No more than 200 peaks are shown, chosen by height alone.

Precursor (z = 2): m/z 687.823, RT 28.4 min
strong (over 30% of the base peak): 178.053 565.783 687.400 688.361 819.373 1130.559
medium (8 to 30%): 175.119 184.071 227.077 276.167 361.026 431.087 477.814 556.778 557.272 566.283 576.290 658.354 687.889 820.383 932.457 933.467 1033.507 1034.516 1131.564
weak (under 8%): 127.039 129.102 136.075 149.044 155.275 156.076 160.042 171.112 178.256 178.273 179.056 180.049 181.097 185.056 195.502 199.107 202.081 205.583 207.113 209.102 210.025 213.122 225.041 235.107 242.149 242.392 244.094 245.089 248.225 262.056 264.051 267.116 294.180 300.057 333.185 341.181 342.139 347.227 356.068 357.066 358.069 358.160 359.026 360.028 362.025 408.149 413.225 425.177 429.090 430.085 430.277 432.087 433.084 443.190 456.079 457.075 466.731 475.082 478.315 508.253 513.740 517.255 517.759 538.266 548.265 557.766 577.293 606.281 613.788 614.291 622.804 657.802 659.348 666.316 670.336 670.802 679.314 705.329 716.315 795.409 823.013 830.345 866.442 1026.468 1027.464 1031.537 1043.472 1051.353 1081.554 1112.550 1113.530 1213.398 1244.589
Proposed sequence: [Carbamyl]-SNPTLNEYHTR (85%)
Modifications: carbamylation on the N-terminus
Chemical formula: C57H87N19O21
Calculated mass: 1373.6324 Da
Explained intensity: 43%
From protein: Apolipoprotein A-I (Apoa1, Q00623)
Residues: 206-216
Residues the ladder does not order: none
What each peak is: 136.075 Imm-Y, 171.112 internal PT-CO, 175.119 y1, 181.097 internal PT-H2O, 199.107 internal PT, 227.077 b2-H2O, 244.094 internal NE, 245.089 b2, 276.167 y2, 342.139 b3, 413.225 y3, 425.177 b4-H2O, 443.190 b4, 466.731 y7++, 508.253 y8-H2O++, 517.255 y8++, 517.759 y8++ isotope, 538.266 b5-H2O, 556.778 y9-H2O++, 557.272 y9-NH3++, 565.783 y9++, 566.283 y9++ isotope, 576.290 y4, 577.293 y4 isotope, 614.291 y10-NH3++, 622.804 y10++, 679.314 p-NH3++, 705.329 y5, 819.373 y6, 820.383 y6 isotope, 932.457 y7, 933.467 y7 isotope, 1033.507 y8, 1034.516 y8 isotope, 1112.550 y9-H2O, 1113.530 y9-NH3, 1130.559 y9, 1131.564 y9 isotope, 1244.589 y10

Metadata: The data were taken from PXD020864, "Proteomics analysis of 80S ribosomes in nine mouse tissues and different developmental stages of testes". Sample organism: Mus musculus. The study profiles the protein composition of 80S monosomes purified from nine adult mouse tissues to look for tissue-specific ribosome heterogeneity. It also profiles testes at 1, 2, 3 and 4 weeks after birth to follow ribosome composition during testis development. Experimental condition: material: kidney; time: adult; extract: 80S ribosome (monosome) proteins. The peptides result from digestion with trypsin. Fragmentation by HCD; spectra measured on Orbitrap Fusion Lumos.